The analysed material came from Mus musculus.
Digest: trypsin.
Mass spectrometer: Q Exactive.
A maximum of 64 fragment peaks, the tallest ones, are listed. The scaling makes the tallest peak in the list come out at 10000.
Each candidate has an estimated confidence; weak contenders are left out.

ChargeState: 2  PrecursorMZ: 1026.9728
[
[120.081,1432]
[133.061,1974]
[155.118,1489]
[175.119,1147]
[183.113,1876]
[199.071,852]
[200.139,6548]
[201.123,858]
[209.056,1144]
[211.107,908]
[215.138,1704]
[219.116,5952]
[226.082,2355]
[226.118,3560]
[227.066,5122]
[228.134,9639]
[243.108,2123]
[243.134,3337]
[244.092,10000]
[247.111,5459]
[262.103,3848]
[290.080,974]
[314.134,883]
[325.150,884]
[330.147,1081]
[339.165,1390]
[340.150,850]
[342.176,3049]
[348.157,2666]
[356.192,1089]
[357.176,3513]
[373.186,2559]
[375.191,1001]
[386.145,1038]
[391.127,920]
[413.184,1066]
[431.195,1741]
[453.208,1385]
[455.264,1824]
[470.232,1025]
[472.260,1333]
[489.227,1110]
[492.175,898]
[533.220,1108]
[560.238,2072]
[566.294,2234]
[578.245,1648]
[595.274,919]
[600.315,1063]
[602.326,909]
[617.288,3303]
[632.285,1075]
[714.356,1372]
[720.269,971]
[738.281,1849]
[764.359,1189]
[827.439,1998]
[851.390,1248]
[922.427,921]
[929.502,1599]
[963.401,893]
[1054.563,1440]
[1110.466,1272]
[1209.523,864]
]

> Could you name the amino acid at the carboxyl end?
N = asparagine.

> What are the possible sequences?
- M[+15.9949]VTTEC[+57.0215]PQFVQNINIEN, 99%

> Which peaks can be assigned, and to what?
120.081 immonium F, 133.061 y_1, 183.113 b_2-CH4SO, 219.116 a_2, 244.092 y_2-H2O, 247.111 b_2, 262.103 y_2, 330.147 b_3-H2O, 342.176 internal VQN, 348.157 b_3, 356.192 internal QNI, 357.176 y_3-H2O, 373.186 internal PQF, 375.191 y_3, 386.145 internal C[+57.0215]PQ, 391.127 internal TEC[+57.0215], 431.195 b_4-H2O, 470.232 internal QNIN, 489.227 y_4, 492.175 internal TTEC[+57.0215], 533.220 internal C[+57.0215]PQF, 560.238 b_5-H2O, 578.245 b_5, 600.315 internal PQFVQ, 602.326 y_5, 714.356 internal PQFVQN, 720.269 b_6-H2O, 738.281 b_6, 963.401 b_8, 1110.466 b_9, 1209.523 b_10